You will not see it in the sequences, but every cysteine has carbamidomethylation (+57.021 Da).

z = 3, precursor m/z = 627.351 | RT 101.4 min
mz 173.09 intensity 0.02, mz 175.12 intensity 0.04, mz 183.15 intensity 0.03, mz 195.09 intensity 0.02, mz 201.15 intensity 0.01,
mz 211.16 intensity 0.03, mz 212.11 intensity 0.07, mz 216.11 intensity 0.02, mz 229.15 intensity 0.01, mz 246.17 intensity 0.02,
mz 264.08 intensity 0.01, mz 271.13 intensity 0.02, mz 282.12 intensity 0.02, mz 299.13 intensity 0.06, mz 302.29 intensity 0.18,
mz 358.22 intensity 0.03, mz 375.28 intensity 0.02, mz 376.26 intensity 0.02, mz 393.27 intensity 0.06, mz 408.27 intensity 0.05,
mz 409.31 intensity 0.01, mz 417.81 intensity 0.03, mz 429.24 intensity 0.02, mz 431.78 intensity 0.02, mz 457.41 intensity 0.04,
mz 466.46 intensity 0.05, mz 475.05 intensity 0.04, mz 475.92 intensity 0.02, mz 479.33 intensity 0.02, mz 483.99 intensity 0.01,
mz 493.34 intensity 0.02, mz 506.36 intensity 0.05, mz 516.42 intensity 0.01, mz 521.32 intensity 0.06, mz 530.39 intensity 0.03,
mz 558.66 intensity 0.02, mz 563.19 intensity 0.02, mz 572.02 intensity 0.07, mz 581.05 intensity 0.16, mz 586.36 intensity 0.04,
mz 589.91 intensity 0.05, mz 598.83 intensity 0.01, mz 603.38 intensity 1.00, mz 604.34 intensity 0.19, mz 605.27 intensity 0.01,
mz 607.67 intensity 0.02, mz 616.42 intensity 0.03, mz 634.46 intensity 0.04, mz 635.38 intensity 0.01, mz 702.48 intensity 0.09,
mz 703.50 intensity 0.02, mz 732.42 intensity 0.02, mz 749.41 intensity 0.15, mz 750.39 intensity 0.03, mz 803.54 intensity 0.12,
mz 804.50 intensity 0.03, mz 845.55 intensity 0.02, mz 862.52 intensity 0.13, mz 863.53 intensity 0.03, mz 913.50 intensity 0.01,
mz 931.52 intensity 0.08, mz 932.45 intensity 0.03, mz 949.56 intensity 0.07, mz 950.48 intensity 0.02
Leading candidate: NGVHILDLSQTVPLFAR
Confidence: toss-up
Runners-up: NGVHIIDLSQTVPLFAR (toss-up)
Mass alone cannot separate the I and L versions.
Measured neutral mass: 1879.031 Da
Peak assignments, taking the likeliest candidate: 175.12: y1; 302.29: y5^2; 376.26: y3-NH3; 393.27: y3; 408.27: b4; 409.31: b4 13C; 431.78: b8^2; 506.36: y4; 521.32: b5; 581.05: b11-H2O^2; 586.36: y5-NH3; 589.91: b11^2; 603.38: y5; 604.34: y5 13C; 616.42: b6-H2O; 634.46: b6; 635.38: b6 13C; 702.48: y6; 703.50: y6 13C; 749.41: b7; 750.39: b7 13C; 803.54: y7; 804.50: y7 13C; 862.52: b8; 863.53: b8 13C; 949.56: b9; 950.48: b9 13C

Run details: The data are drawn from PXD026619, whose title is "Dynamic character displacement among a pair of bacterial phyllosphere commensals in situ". The study covers Rhizobium sp. Leaf68 and Sphingomonas sp. Leaf257. Digestion enzyme: trypsin. How were the spectra acquired? On Orbitrap Fusion, using HCD. Fragment m/z values are accurate only to about 0.5.